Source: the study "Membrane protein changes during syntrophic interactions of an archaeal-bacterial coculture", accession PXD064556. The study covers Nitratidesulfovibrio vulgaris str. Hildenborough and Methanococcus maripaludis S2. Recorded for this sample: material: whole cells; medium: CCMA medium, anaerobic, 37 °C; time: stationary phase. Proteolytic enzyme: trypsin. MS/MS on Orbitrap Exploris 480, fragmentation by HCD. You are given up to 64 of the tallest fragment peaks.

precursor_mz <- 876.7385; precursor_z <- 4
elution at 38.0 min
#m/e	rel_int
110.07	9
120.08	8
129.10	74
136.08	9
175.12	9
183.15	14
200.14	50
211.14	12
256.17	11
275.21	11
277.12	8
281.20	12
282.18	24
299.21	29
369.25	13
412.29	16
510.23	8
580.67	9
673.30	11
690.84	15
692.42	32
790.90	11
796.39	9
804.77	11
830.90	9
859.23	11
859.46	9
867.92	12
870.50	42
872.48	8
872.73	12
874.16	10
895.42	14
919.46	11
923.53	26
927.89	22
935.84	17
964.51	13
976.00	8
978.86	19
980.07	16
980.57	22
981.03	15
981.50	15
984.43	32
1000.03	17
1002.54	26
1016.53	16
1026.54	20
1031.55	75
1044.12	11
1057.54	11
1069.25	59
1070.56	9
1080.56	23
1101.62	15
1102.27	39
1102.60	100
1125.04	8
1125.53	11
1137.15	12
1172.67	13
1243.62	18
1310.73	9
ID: AKVISAEGEFQAADKLSEAAAIIARHPEALQLR
ID confidence: probable
Runners-up: nothing close
Elemental formula: C154H255N45O48; Theoretical neutral mass: 3502.8896 Da; Error: +10.1 ppm; Intensity explained: 53%; Backbone bonds with an ion: 13 of 32; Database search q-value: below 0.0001; Protein match: SPFH domain/Band 7 family protein (DVU_3355, Q725R9); Taxon: Nitratidesulfovibrio vulgaris; Measured neutral mass: 3502.925 Da
What each peak is: 110.07 [immonium H]; 120.08 [immonium F]; 175.12 [y1]; 200.14 [b2]; 256.17 [internal AAI]; 277.12 [internal EF]; 281.20 [b3-H2O]; 282.18 [b3-NH3]; 299.21 [b3]; 369.25 [internal AAII]; 412.29 [b4]; 872.48 [p-NH3 4+]; 872.73 [p-NH3 4+ M+1]; 923.53 [y17 2+]; 935.84 [y26 3+]; 978.86 [y27 3+]; 980.07 [y18 2+]; 980.57 [y18 2+ M+1]; 1002.54 [y28 3+]; 1031.55 [y29 3+]; 1044.12 [y19 2+]; 1069.25 [y30 3+]; 1101.62 [y20 2+]; 1102.27 [y31 3+]; 1102.60 [y31 3+ M+1]; 1137.15 [y21 2+]; 1172.67 [y22 2+]